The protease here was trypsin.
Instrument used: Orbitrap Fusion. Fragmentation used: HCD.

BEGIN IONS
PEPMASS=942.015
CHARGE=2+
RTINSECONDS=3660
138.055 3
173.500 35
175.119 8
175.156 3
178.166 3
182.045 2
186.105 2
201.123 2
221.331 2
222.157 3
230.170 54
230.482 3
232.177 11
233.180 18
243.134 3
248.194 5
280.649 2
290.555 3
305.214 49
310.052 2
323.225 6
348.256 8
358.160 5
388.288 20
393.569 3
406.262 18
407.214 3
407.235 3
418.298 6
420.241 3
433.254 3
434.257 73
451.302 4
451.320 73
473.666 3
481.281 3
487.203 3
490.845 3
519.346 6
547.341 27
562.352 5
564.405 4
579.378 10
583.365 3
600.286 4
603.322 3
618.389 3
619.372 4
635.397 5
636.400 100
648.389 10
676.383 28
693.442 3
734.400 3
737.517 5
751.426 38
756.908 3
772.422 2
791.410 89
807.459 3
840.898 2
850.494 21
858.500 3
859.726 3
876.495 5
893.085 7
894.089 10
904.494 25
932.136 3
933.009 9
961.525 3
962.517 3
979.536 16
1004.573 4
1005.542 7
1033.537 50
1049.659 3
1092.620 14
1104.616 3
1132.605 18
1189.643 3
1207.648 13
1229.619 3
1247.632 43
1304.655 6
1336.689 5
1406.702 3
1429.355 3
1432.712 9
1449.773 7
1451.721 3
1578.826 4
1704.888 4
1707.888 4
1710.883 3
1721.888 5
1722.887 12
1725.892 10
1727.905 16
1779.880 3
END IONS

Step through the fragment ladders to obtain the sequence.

A precursor at m/z 942.015 with charge 2+ means a neutral mass of 1882.015 Da.

y ladder (C-terminus first), start = water + proton (19.018):
y1 451.320: +432.302 = K(+304.21)
y2 579.378: +128.058 = Q
y3 636.400: +57.022 = G
y4 751.426: +115.026 = D
y5 850.494: +99.068 = V
y6 979.536: +129.042 = E
y7 1092.620: +113.084 = L/I
y8 1207.648: +115.028 = D
y9 1336.689: +129.041 = E
y10 1449.773: +113.084 = L/I
Between the last y ion and the whole peptide (MH+): 433.25 = E with the terminal +304.21

Starting from a proton (1.007), the b series reads from the N-terminus:
b1 434.257: +433.250 = E with the terminal +304.21
b2 547.341: +113.084 = L/I
b3 676.383: +129.042 = E
b4 791.410: +115.027 = D
b5 904.494: +113.084 = L/I
b6 1033.537: +129.043 = E
b7 1132.605: +99.068 = V
b8 1247.632: +115.027 = D
b9 1304.655: +57.023 = G
b10 1432.712: +128.057 = Q
Gap from the last b ion to MH+ - H2O: 432.30 = K(+304.21)

We match the spectrum to [TMTpro]-ELEDLEVDGQK[TMTpro], calculated mass 1882.018 Da. The mass differences alone cannot distinguish L from I.

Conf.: 99%
Fragment annotation:
  636.400 y3
  791.410 b4
  451.320 y1
  434.257 b1
  1033.537 b6
  305.214 tag ion
  1247.632 b8
  751.426 y4
  676.383 b3
  547.341 b2
  904.494 b5
  850.494 y5
  1132.605 b7
  406.262 a1
  979.536 y6
  1092.620 y7
  1207.648 y8
  648.389 a3
  579.378 y2
  1432.712 b10
  933.009 precursor-H2O++
  1005.542 a6
  1449.773 y10
  519.346 a2
  1304.655 b9
  562.352 y2-NH3
  1336.689 y9
  876.495 a5
  358.160 internal LED
  619.372 y3-NH3
  962.517 y6-NH3
  734.400 y4-NH3
  618.389 y3-H2O
  243.134 internal LE
  1229.619 b8-H2O
  1189.643 y8-H2O
  961.525 y6-H2O
  1104.616 a7
  487.203 internal EDLE